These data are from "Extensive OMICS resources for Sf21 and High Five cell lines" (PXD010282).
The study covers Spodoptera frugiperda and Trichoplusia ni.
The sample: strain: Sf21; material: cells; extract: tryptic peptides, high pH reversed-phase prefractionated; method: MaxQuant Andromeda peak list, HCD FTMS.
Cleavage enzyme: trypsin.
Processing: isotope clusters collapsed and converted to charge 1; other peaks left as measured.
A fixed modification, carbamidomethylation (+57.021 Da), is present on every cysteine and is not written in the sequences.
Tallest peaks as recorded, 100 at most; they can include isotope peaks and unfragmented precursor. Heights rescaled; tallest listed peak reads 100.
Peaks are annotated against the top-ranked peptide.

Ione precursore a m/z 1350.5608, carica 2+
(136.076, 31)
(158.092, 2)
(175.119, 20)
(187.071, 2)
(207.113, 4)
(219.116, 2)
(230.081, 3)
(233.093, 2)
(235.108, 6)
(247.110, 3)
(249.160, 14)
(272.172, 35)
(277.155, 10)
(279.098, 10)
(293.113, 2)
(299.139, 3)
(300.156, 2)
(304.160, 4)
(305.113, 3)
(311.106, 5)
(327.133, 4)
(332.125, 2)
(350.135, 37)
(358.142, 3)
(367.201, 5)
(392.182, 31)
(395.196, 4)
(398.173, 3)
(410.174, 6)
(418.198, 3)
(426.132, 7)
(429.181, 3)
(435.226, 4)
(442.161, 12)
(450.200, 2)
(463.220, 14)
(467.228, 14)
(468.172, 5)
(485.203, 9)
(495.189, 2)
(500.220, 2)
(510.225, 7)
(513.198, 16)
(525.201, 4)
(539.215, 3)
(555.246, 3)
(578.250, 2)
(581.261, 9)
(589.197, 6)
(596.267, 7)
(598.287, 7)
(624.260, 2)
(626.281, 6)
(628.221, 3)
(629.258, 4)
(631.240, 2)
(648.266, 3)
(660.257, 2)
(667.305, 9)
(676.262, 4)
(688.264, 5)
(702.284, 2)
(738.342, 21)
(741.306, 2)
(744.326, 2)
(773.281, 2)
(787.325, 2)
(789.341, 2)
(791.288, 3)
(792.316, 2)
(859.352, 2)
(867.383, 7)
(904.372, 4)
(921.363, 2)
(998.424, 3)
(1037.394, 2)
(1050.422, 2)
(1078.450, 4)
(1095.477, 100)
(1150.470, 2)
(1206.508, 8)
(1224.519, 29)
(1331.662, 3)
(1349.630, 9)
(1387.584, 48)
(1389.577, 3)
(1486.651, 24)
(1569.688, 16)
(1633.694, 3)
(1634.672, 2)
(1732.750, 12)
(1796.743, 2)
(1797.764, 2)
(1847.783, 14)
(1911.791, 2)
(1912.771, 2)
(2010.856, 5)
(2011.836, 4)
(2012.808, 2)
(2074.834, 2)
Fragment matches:
175.119: y1 +R
304.160: y2 +E
467.228: y3 +Y
596.267: y4 +E
667.305: y5 +A
738.342: y6 +A
867.383: y7 +E
998.424: y8 +M
1095.477: y9 +P
1224.519: y10 +E
1387.584: y11 +Y
1486.651: y12 +V
1633.694: y13 +M[+15.9949]
1796.743: y14 +Y
1911.791: y15 +D
2074.834: y16 +Y
277.155: b2 +IY
392.182: b3 +D
463.220: b4 +A
626.281: b5 +Y
789.341: b6 +Y
904.372: b7 +D
158.092: y1-NH3
450.200: y3-NH3
1078.450: y9-NH3
1206.508: y10-H2O
1569.688: y13-CH4SO
1732.750: y14-CH4SO
1847.783: y15-CH4SO
1150.470: b9-CH4SO
249.160: a2
435.226: a4
598.287: a5
187.071: DA internal
207.113: AY-CO internal
219.116: M[+15.9949]V-CO internal
235.108: AY internal
247.110: M[+15.9949]V internal
279.098: YD internal
293.113: YE internal
299.139: YY-CO internal
311.106: YM[+15.9949] internal
327.133: YY internal
332.125: MEA internal
350.135: YDA internal
358.142: EPM internal
398.173: AYY internal
410.174: YM[+15.9949]V internal
426.132: DYM[+15.9949] internal
429.181: PMEA internal
442.161: YYD internal
500.220: PMEAA internal
513.198: YDAY internal
525.201: DYM[+15.9949]V internal
539.215: M[+15.9949]VYE internal
589.197: YDYM[+15.9949] internal
629.258: PMEAAE internal
136.076: Imm-Y
ID: IYDAYYDYM[+15.9949]VYEPMEAAEYER
How sure: secure
Molecular formula: C123H166N24O41S2
Calculated monoisotopic mass: 2699.1084 Da
Matched intensity: 79%
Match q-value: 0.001
Taxon: Spodoptera frugiperda